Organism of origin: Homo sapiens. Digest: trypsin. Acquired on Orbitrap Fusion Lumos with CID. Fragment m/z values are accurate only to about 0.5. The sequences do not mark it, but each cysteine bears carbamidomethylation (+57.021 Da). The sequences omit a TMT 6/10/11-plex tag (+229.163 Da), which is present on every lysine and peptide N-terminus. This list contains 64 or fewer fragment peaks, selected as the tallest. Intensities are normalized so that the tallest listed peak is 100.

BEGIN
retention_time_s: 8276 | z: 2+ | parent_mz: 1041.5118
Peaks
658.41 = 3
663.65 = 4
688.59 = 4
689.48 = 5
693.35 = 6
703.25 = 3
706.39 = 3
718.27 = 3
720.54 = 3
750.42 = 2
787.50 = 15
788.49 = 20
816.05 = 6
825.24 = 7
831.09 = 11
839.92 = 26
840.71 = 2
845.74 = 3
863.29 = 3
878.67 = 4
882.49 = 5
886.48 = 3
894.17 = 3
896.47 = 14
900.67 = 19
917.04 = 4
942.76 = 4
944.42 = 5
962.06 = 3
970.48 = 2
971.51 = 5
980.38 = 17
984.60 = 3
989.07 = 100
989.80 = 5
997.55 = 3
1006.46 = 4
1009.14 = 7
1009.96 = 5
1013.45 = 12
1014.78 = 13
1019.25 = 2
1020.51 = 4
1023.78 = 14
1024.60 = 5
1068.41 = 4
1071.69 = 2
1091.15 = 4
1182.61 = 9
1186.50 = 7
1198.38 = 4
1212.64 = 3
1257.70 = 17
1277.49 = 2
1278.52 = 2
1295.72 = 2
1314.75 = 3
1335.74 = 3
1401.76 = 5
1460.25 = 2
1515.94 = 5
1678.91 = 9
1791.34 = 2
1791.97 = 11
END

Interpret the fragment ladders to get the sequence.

The precursor ion (m/z 1041.5118, charge 2+) has a neutral mass of 2081.009 Da.

Beginning at water plus a proton (19.018), read the y ions from the C-terminus:
y(n) 896.47: +877.45 = a gap that this step does not resolve
y(n) 1182.61: +286.14 = a gap that this step does not resolve
y(n) 1295.72: +113.11 = L/I
Spacing between the final y ion and MH+: 786.30 = a gap that this step does not resolve

b-ion series, N-terminus onward, starting at 1.007 (a proton):
b(n) 658.41: +657.40 = a gap that may be A + K(+229.16), after taking off the terminal +229.16 (this step gives no order)
b(n) 787.50: +129.09 = E
b(n) 900.67: +113.17 = L/I
b(n) 1014.78: +114.11 = N
b(n) 1071.69: +56.91 = G
b(n) 1257.70: +186.01 = a gap that may be W, or A + D, or E + G, or S + V (this step gives no order)
b(n) 1314.75: +57.05 = G
b(n) 1401.76: +87.01 = S
b(n) 1515.94: +114.18 = N
b(n) 1678.91: +162.97 = Y
b(n) 1791.97: +113.06 = L/I
Step from the final b ion to the whole peptide (MH+ - H2O): 272.04 = a gap that this step does not resolve

Given the precursor mass, the b ion at 1071.69 and the y ion at 896.47 break bonds that are 114.86 apart: D
Given the precursor mass, the b ion at 1257.70 and the y ion at 896.47 break bonds that are 71.15 apart: A

The steps fix <657.40>ELNGDAGSNYL<272.04>, where a mass stands for residues that they leave open. Leu and Ile weigh the same, so both are written L.

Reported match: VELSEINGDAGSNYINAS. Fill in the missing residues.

657.40 = [TMT6plex]-VELS (calculated 657.390)
272.04 = NAS (calculated 272.112)
Its calculated mass is 2081.012 Da, and the precursor gives 2081.009.

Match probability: 0.99
Interpreted peaks:
- 658.41: b(4)
- 750.42: y(7)-H2O
- 787.50: b(5)
- 882.49: b(6)-H2O
- 896.47: y(9)
- 900.67: b(6)
- 997.55: b(7)-NH3
- 1014.78: b(7)
- 1071.69: b(8)
- 1182.61: y(12)
- 1257.70: b(10)
- 1295.72: y(13)
- 1314.75: b(11)
- 1401.76: b(12)
- 1515.94: b(13)
- 1678.91: b(14)
- 1791.97: b(15)